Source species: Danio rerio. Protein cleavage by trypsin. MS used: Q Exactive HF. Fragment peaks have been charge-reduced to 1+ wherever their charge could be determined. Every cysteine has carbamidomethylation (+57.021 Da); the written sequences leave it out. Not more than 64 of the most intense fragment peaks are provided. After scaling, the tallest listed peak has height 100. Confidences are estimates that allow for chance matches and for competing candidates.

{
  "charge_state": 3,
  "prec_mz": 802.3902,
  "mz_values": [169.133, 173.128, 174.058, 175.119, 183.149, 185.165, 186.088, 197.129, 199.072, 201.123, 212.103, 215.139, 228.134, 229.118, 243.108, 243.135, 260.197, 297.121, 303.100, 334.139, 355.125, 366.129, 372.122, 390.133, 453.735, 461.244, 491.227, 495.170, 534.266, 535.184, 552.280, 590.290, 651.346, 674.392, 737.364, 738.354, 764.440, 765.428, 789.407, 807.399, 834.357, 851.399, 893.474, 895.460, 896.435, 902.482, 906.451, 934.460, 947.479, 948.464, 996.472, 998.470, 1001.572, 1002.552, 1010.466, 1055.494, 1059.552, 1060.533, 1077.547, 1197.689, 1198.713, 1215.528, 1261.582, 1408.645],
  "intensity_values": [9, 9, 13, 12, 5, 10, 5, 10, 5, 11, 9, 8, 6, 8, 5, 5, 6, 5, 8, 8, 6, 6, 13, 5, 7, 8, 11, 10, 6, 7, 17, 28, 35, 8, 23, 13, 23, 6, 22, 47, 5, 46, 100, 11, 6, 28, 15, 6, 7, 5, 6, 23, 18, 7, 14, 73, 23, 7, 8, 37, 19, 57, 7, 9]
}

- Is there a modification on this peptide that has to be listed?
  Yes. To report: acetylation on the N-terminus.

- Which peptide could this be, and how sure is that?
  (ac)-ALTSHVLEPSLCGFNFENATR
Certainty: confident, 99%

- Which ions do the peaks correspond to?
  173.128 (internal SL-CO) | 175.119 (y1) | 186.088 (internal NA) | 197.129 (internal LT-H2O) | 201.123 (internal SL) | 215.139 (internal LT) | 243.135 (internal LE) | 461.244 (y4) | 491.227 (y8-NH3 2+) | 534.266 (b5-H2O) | 552.280 (b5) | 590.290 (y5) | 651.346 (b6) | 737.364 (y6) | 764.440 (b7) | 851.399 (y7) | 893.474 (b8) | 998.470 (y8) | 1055.494 (y9) | 1059.552 (b10-H2O) | 1077.547 (b10) | 1215.528 (y10)

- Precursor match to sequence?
  Error in ppm: +0.3 (calculated m/z 802.3900).

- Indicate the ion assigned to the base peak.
  The peak at m/z 893.474 is b8: the first 8 residues (ALTSHVLE), charge 1+.